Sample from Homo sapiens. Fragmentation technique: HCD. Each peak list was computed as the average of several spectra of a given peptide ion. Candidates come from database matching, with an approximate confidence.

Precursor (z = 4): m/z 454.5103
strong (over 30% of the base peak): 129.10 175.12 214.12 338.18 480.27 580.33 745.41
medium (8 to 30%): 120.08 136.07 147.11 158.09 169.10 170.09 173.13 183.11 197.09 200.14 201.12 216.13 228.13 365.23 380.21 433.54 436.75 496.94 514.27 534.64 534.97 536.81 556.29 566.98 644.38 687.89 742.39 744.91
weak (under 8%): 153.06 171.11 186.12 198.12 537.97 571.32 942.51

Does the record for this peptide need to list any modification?
No, there is none to report.

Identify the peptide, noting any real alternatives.
VNLGGSKSISISVARGGGR [almost certain, 99%]

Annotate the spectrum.
m/z 580.33: y12^2
m/z 480.27: y10^2
m/z 745.41: y16^2 iso1
m/z 175.12: y1
m/z 214.12: b2
m/z 744.91: y16^2
m/z 536.81: y11^2
m/z 496.94: y16^3
m/z 200.14: internal NL-CO
m/z 380.21: y8^2
m/z 173.13: internal SI-CO
m/z 201.12: internal SI
m/z 197.09: b2-NH3
m/z 644.38: y13^2
m/z 436.75: y9^2
m/z 556.29: y6-NH3
m/z 534.97: y17^3 iso1
m/z 216.13: internal SK
m/z 742.39: y8-NH3
m/z 228.13: internal NL
m/z 534.64: y17^3
m/z 183.11: internal SI-H2O
m/z 158.09: y1-NH3
m/z 687.89: y14^2
m/z 942.51: y10-NH3
m/z 186.12: a2
m/z 571.32: y12-H2O^2
m/z 171.11: internal LG
m/z 198.12: internal SK-H2O

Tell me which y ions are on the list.
y1, y8, y9, y10, y11, y12, y13, y14, y16 and y17.